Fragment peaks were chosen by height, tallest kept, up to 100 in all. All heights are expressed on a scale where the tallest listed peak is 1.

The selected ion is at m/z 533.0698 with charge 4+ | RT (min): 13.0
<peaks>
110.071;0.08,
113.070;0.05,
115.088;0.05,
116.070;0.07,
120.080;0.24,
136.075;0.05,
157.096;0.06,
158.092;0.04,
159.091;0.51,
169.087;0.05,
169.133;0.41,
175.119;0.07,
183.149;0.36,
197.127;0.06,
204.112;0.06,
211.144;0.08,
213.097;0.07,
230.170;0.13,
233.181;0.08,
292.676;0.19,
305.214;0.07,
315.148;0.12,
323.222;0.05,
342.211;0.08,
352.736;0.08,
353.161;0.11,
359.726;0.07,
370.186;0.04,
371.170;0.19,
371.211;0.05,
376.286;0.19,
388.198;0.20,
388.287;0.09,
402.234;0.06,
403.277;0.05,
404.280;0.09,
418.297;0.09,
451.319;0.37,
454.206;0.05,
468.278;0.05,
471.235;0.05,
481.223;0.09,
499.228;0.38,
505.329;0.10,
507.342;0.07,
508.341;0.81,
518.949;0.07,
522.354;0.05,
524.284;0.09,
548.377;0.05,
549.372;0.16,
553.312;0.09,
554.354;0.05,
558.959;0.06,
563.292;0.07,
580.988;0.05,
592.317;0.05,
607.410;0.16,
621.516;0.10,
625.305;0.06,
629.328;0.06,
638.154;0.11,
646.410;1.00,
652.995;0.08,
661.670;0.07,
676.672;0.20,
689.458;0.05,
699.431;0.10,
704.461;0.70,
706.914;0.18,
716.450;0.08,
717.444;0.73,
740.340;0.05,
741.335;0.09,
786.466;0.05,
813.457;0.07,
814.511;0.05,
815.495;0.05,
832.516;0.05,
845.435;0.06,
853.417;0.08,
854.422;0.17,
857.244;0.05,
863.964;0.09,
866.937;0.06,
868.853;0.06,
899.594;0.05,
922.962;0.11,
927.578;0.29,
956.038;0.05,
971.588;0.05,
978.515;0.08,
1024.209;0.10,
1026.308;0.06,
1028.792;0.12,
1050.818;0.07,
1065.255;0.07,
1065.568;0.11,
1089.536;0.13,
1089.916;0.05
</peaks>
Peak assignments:
| m/z | ion |
|---|---|
| 157.096 | int VG |
| 159.091 | immonium W |
| 169.133 | int PV-CO |
| 183.149 | int PL-CO |
| 197.127 | int PV |
| 211.144 | int PL |
| 305.214 | tag ion |
| 352.736 | y4++ |
| 353.161 | int PSW-H2O |
| 371.170 | int PSW |
| 376.286 | a1 |
| 404.280 | b1 |
| 451.319 | y1 |
| 499.228 | int PSWQ |
| 505.329 | a2 |
| 508.341 | y2 |
| 553.312 | y7++ |
| 607.410 | y3 |
| 646.410 | b3 |
| 699.431 | b4-H2O |
| 704.461 | y4 |
| 706.914 | y10++ |
| 717.444 | b4 |
| 815.495 | y5-NH3 |
| 832.516 | y5 |
| 927.578 | b6 |
Sequence: [TMTpro]-VELAPLPSWQPVGK[TMTpro]
Chance of being right: 99%
Modified residues: a TMTpro tag on the N-terminus and a TMTpro tag on K14
Molecular formula: C88[13C]14H163N19[15N]4O25
Calculated monoisotopic mass: 2128.2542 Da
Error: -1.9 ppm
Matched intensity: 55%
Bond coverage: 10 of 13
Protein match: Intercellular adhesion molecule 1 (ICAM1, P05362)
Location: 116-129
Species: Homo sapiens
Neutral mass: 2128.250 Da

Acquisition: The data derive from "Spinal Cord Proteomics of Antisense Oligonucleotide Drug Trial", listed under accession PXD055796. Source species: Homo sapiens. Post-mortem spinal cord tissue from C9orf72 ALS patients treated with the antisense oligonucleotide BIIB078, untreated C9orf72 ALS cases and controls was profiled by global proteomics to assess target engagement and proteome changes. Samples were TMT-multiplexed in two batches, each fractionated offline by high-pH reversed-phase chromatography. Sample conditions: run type: fraction series; material: spinal cord tissue; extract: high-pH reversed-phase peptide fraction; fraction: 23. enzyme=trypsin. Instrument used: Orbitrap Astral. Fragmentation used: HCD.